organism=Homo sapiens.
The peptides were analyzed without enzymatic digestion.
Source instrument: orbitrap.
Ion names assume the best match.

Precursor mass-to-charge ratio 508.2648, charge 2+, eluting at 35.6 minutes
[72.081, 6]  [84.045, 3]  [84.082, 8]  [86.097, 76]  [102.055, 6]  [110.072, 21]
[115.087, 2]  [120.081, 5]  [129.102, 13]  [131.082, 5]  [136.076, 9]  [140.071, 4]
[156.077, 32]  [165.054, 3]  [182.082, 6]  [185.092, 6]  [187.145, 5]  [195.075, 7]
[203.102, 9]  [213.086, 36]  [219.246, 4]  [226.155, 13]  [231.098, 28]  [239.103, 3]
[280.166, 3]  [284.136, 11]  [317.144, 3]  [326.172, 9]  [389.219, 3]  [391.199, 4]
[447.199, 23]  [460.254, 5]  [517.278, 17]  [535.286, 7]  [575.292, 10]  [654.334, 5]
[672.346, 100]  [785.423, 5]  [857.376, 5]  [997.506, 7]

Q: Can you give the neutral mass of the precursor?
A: The value is 1014.515 Da, the product of (m/z − 1.00728) and 2.

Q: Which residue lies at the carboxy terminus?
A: Residue: histidine (H).

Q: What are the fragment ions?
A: y6 (672.346) | imm(L/I) (86.097) | b2-H2O (213.086) | y1 (156.077) | b2 (231.098) | y4 (447.199) | imm(H) (110.072) | int. PKYAG (517.278) | int. PK (226.155) | y3 (284.136) | y5 (575.292) | imm(Y) (136.076) | b3-H2O (326.172) | a2 (203.102) | imm(K-NH3) (84.082) | a1 (102.055) | int. PKYA (460.254) | imm(E-H2O) (84.045) | int. PKY (389.219)

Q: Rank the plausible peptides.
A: ETIPKYAGH
P(correct): 99%